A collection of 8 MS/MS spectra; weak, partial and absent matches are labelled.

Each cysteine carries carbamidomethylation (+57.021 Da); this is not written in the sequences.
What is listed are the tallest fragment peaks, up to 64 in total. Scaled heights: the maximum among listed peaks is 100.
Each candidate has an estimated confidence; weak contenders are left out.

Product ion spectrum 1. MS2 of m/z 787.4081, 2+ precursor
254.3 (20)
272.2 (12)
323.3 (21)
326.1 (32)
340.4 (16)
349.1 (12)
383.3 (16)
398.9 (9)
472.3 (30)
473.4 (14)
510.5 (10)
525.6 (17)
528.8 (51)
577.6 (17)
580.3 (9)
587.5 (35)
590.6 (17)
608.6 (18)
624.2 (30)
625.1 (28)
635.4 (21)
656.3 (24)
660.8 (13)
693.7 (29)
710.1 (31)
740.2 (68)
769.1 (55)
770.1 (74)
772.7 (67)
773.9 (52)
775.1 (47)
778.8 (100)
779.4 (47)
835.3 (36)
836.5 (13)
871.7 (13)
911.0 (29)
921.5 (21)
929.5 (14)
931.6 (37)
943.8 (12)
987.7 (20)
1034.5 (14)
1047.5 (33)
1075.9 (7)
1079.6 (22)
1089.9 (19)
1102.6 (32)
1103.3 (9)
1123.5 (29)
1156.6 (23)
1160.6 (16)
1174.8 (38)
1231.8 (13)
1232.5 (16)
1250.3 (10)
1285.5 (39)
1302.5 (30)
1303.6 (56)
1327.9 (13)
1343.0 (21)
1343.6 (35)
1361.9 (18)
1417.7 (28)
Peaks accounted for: 272.2: y2; 528.8: y4; 398.9: y7^2+; 1102.6: y9; 1231.8: y10; 472.3: b4; 635.4: b5; 835.3: b7; 1174.8: b10; 254.3: y2-H2O; 383.3: y3-NH3; 510.5: y4-H2O; 1156.6: b10-H2O; 778.8: precursor-H2O^2+; 779.4: precursor-NH3^2+
Best candidate: GREEYE[+14.0157]GPNKKPR (strong)
Intensity explained: 26%
Bonds covered: 8 of 12
Protein match: Splicing factor, proline- and glutamine-rich (SFPQ, P23246)
Order taken from the database: G1-E3, P8-N9, P12-R13

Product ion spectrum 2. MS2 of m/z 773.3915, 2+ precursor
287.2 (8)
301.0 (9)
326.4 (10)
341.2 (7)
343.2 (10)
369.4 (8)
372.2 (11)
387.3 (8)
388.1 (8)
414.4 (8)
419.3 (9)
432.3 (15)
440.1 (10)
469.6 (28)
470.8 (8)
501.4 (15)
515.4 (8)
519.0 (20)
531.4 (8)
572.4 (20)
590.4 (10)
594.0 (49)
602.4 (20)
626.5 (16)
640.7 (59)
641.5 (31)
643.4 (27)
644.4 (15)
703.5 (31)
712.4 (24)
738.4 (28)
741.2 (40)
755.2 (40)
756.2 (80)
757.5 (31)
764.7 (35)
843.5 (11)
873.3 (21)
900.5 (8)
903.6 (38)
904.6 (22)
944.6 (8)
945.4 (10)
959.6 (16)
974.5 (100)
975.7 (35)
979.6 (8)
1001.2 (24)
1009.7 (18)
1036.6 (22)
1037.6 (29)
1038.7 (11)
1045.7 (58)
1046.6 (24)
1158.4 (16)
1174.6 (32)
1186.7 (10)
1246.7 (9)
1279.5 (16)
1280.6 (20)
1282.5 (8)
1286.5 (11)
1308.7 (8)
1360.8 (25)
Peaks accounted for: 531.4: y5; 602.4: y6; 703.5: y7; 903.6: y9; 974.5: y10; 1045.7: y11; 1174.6: y12; 1360.8: y14; 372.2: b4; 501.4: b5; 572.4: b6; 643.4: b7; 843.5: b9; 944.6: b10; 757.5: y8-NH3; 626.5: b7-NH3; 764.7: precursor-H2O^2+; 904.6: y9 M+1; 975.7: y10 M+1; 1046.6: y11 M+1
Best candidate: GKDAEAAEATAE[+14.0157]GALK (strong)
Intensity explained: 41%
Bonds covered: 8 of 15
Protein match: Nuclear receptor corepressor 2 (NCOR2, Q9Y618)
Order taken from the database: G1-K2, D3-A4, E8-A9, E12-K16

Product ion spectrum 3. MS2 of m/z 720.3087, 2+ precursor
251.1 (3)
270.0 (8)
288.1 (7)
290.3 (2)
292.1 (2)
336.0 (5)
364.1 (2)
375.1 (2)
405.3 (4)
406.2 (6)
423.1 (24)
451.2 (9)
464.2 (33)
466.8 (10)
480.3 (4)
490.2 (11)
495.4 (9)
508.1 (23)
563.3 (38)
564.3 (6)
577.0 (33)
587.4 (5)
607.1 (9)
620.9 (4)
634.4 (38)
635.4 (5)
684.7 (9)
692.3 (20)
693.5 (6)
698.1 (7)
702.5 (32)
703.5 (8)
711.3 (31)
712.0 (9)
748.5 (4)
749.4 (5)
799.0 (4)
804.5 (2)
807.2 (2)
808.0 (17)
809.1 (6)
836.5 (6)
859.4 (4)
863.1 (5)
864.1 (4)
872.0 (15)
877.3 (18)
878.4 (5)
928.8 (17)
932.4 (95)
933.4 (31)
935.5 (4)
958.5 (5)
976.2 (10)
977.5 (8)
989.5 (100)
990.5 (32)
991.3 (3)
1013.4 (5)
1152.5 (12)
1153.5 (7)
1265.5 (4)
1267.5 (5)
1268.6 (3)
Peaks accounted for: 464.2: y3; 563.3: y4; 692.3: y5; 932.4: y7; 466.8: y7^2+; 989.5: y8; 495.4: y8^2+; 1152.5: y9; 577.0: y9^2+; 1267.5: y10; 634.4: y10^2+; 684.7: y11^2+; 288.1: b3; 451.2: b4; 508.1: b5; 877.3: b8; 1265.5: b11; 490.2: b5-H2O; 859.4: b8-H2O; 958.5: b9-H2O; 423.1: a4; 480.3: a5; 711.3: precursor-H2O^2+; 564.3: y4 M+1; 693.5: y5 M+1; 878.4: b8 M+1; 933.4: y7 M+1; 990.5: y8 M+1; 1153.5: y9 M+1; 1268.6: y10 M+1
Best candidate: ATDYGPE[+14.0157]EVCER (strong)
Intensity explained: 73%
Bonds covered: 9 of 11
Protein match: TSC22 domain family protein 2 (TSC22D2, O75157)
Order taken from the database: P6-E7, C10-E11

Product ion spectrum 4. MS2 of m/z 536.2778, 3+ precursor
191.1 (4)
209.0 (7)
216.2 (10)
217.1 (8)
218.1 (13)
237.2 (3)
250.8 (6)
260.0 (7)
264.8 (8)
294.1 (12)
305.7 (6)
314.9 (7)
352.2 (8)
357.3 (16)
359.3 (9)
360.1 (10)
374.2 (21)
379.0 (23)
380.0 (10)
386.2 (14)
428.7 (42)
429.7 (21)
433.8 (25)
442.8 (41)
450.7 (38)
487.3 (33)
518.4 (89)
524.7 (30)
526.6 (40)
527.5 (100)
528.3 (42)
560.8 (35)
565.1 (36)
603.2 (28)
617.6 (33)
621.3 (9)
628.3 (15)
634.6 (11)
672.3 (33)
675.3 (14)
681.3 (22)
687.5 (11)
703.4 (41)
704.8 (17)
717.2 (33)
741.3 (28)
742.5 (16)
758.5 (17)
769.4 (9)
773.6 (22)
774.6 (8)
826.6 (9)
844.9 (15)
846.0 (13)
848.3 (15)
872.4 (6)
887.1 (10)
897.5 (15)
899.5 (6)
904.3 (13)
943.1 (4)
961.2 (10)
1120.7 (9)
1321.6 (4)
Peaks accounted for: 374.2: y3; 487.3: y4; 703.4: y6; 352.2: y6^2+; 433.8: y7^2+; 628.3: b5; 314.9: b5^2+; 741.3: b6; 904.3: b7; 1120.7: b9; 560.8: b9^2+; 617.6: b10^2+; 717.2: b12^2+; 357.3: y3-NH3; 672.3: b11-H2O^2+; 681.3: b11^2+ or y11-H2O^2+
Best candidate: ARQE[+14.0157]ELYSELQAR (weak); ARQEE[+14.0157]LYSELQAR (weak); AR[+14.0157]QEELYSELQAR (very weak)
Protein match: Plectin (PLEC, Q15149)

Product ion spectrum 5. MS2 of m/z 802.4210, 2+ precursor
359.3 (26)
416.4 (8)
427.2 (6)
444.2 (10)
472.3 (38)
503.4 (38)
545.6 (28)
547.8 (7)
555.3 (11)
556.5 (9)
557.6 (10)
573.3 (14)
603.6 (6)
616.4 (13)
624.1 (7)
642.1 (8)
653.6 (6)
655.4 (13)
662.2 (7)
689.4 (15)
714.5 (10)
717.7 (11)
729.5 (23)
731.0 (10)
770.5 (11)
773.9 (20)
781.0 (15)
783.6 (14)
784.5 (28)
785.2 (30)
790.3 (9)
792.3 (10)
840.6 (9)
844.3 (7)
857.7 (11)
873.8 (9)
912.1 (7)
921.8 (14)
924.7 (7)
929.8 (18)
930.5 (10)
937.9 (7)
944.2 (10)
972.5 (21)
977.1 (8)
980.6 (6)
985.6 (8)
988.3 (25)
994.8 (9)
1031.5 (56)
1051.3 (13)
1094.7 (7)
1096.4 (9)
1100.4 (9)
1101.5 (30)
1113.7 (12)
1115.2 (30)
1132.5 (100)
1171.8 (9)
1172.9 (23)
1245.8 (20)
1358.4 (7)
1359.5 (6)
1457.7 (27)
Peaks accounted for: 503.4: y4; 616.4: y5; 729.5: y6; 857.7: y7; 1031.5: y9; 1132.5: y10; 1245.8: y11; 359.3: b3; 472.3: b4; 573.3: b5; 988.3: b9; 1101.5: b10; 1457.7: b13; 555.3: b5-H2O; 642.1: b6-H2O; 444.2: a4
Best candidate: [+26.0157]-M[+15.9949]ANITSSQILDQLK (strong)
Intensity explained: 44%
Bonds covered: 8 of 13
Protein match: Ubiquitin-associated protein 2 (UBAP2, Q5T6F2)
Order taken from the database: M1-N3, D11-L13

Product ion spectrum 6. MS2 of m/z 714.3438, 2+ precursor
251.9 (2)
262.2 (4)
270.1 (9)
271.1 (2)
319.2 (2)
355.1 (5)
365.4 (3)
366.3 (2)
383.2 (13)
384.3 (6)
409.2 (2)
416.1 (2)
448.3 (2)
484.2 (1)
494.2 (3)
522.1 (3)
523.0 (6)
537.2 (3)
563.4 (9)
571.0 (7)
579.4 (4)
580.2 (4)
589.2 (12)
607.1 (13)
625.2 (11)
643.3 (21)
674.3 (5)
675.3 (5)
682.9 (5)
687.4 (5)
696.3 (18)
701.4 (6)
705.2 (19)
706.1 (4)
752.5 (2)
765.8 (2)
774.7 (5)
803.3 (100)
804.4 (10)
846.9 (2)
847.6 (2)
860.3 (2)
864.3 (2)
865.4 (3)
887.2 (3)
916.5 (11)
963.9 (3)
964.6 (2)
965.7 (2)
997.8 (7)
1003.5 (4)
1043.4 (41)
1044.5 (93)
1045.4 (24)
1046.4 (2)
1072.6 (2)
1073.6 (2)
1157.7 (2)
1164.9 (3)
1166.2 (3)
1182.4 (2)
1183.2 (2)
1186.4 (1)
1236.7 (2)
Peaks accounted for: 262.2: y2; 563.4: y5; 803.3: y7; 916.5: y8; 1003.5: y9; 589.2: y11^2+; 625.2: b6; 865.4: b8; 448.3: y4-H2O; 494.2: b5-H2O; 607.1: b6-H2O; 705.2: precursor-H2O^2+; 804.4: y7 M+1
Best candidate: YSSSSIPE[+14.0157]PFGSR (strong)
Intensity explained: 36%
Bonds covered: 6 of 12
Protein match: RelA-associated inhibitor (PPP1R13L, Q8WUF5)
Order taken from the database: Y1-S2, P7-E8, P9-G11, S12-R13

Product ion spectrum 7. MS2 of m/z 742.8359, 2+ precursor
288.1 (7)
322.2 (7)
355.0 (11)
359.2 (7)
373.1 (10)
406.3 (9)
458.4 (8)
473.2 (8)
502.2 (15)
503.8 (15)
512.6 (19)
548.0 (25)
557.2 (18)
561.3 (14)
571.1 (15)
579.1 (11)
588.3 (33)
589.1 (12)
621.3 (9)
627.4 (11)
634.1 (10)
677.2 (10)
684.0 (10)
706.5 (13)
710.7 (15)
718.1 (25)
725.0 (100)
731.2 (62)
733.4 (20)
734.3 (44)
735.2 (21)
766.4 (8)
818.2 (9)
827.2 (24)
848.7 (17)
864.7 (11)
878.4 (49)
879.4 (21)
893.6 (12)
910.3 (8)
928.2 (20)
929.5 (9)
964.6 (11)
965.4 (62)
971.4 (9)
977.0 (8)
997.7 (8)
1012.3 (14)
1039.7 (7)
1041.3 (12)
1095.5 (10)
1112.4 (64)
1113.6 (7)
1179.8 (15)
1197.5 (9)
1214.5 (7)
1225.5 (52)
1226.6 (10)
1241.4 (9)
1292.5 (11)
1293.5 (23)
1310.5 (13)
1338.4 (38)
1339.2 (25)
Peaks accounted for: 288.1: y2; 359.2: y3; 473.2: y4; 588.3: y5; 731.2: y6; 878.4: y7; 965.4: y8; 1112.4: y9; 1241.4: y10; 621.3: y10^2+; 373.1: b3; 1012.3: b8; 1197.5: b10; 1310.5: b11; 1095.5: y9-NH3; 355.0: b3-H2O; 502.2: b4-H2O; 1292.5: b11-H2O; 1293.5: b11-NH3; 579.1: a5; 734.3: precursor-H2O^2+
Best candidate: ENEFSFE[+14.0157]DNAIR (strong)
Intensity explained: 40%
Bonds covered: 10 of 11
Order taken from the database: E1-N2

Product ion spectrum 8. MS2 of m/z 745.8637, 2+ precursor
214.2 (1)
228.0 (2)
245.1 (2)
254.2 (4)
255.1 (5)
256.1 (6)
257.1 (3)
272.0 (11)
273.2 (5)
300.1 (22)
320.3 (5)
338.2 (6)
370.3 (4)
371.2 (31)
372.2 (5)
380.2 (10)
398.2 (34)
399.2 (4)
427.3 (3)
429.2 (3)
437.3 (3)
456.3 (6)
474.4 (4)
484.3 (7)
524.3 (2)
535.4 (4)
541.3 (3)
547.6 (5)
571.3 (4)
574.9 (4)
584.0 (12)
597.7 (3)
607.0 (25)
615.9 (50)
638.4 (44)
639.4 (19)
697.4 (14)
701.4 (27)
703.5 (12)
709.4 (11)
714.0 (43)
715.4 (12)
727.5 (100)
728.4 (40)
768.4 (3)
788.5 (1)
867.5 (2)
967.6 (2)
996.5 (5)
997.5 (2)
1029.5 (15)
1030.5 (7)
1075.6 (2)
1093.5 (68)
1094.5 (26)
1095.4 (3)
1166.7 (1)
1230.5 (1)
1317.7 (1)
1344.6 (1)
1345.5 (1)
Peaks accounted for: 524.3: y4; 768.4: y6; 996.5: y8; 1093.5: y9; 615.9: y10^2+; 398.2: b3; 967.6: b8; 484.3: b8^2+; 1344.6: b11; 1075.6: y9-H2O; 607.0: y10-H2O^2+; 380.2: b3-H2O; 370.3: a3; 399.2: b3 M+1; 997.5: y8 M+1; 1094.5: y9 M+1; 1345.5: b11 M+1
Best candidate: FLHPEVTE[+14.0157]TM[+15.9949]EK (moderate); FLHPEVTETM[+15.9949]E[+14.0157]K (very weak); FLHPE[+14.0157]VTETM[+15.9949]EK (very weak)
Protein match: Ubiquitin-like protein 4A (UBL4A, P11441)

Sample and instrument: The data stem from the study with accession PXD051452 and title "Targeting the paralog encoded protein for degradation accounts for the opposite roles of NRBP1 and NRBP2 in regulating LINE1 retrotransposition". The specimen is from Homo sapiens. The proteins were cleaved with trypsin. Low-resolution MS/MS; allow 0.5 m/z on fragment masses.